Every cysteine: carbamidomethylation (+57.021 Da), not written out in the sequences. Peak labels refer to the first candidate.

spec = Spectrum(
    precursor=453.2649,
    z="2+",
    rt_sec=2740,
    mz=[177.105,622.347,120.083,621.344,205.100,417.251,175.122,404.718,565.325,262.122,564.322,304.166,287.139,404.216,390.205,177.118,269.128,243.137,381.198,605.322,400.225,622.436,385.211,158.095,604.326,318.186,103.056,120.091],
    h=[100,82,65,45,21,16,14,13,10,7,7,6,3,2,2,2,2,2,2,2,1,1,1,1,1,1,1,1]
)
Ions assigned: 158.095 -> a2 | 120.083 -> imm(F)
Interpretation: GQAFLELK
How sure: low
Measured neutral mass: 904.515 Da

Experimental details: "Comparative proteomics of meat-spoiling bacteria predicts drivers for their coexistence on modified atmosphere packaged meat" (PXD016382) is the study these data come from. Sample conditions: material: bacterial cells; medium: meat simulation medium; time: exponential growth phase. Digestion enzyme: trypsin. Spectra were recorded on Q Exactive HF-X using HCD fragmentation.